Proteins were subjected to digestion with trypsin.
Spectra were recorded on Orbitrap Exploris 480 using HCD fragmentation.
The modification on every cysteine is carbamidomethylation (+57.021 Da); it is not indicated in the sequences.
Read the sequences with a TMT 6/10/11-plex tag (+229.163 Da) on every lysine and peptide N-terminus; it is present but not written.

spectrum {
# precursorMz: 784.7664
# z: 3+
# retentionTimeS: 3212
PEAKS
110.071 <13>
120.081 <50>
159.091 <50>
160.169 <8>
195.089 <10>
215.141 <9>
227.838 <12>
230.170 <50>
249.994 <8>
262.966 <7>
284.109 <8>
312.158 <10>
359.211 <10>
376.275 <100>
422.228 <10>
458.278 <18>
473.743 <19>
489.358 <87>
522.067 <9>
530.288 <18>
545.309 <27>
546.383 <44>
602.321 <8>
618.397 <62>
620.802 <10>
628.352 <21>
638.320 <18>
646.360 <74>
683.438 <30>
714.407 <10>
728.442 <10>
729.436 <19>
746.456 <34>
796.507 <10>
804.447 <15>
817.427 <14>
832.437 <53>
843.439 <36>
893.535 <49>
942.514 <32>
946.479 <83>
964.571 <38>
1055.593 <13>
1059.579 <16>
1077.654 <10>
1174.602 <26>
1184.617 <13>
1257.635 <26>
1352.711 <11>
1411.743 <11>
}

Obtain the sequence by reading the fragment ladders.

Precursor record: m/z 784.7664 | charge 3+ | neutral mass 2351.277 Da.

Reading the y ions from the C-terminus, with water plus a proton (19.018) as the start:
y1 376.275: +357.257 = K(+229.16)
y2 489.358: +113.083 = L/I
y3 618.397: +129.039 = E
y4 746.456: +128.059 = Q
y5 893.535: +147.079 = F
y6 964.571: +71.036 = A
y7 1077.654: +113.083 = L/I
Gap between the last y ion and the whole peptide (MH+): 1274.63 = a gap that this step does not resolve

Stepping through the b ions from the N-terminus, beginning from a proton (1.007):
b1 359.211: +358.204 = E with the terminal +229.16
b2 458.278: +99.067 = V
b3 545.309: +87.031 = S
b4 646.360: +101.051 = T
b5 832.437: +186.077 = W
b6 946.479: +114.042 = N
b7 1059.579: +113.100 = L/I
b8 1174.602: +115.023 = D

Given the precursor mass, the b ion at 1174.602 and the y ion at 1077.654 break bonds that are 101.04 apart: T

EVSTWNLDTLAFQELK is the matched peptide, and its calculated mass is 2351.278 Da. Caveat: nothing in these steps tells L from I.

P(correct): 0.99
Marked peaks: 120.081 (immonium F), 159.091 (immonium W), 230.170 (whole tag), 359.211 (b(1)), 376.275 (y(1)), 458.278 (b(2)), 489.358 (y(2)), 545.309 (b(3)), 618.397 (y(3)), 628.352 (b(4)-H2O), 646.360 (b(4)), 728.442 (y(4)-H2O), 729.436 (y(4)-NH3), 746.456 (y(4)), 804.447 (a(5)), 832.437 (b(5)), 893.535 (y(5)), 946.479 (b(6)), 964.571 (y(6)), 1059.579 (b(7)), 1077.654 (y(7)), 1174.602 (b(8)), 1257.635 (b(9)-H2O)